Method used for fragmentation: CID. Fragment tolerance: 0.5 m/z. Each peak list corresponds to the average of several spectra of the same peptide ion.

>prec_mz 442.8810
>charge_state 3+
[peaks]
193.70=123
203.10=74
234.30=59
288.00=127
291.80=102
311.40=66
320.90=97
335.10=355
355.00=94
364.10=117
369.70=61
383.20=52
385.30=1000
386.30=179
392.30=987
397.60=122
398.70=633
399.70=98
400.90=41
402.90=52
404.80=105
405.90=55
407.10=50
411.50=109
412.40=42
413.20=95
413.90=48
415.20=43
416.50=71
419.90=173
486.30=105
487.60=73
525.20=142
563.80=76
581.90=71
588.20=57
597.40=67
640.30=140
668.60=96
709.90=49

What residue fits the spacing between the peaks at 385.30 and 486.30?
Difference 101.00, in line with threonine (T) (residue mass 101.05).

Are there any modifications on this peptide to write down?
Nope.

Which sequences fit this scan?
1. DSEHLSDGTPLR [0.98]

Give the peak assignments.
203.10 = b2 | 291.80 = b5++ | 320.90 = y6-H2O++ | 335.10 = b6++ | 385.30 = y3 | 386.30 = y3 13C | 404.80 = y11+++ | 486.30 = y4 | 640.30 = y6-H2O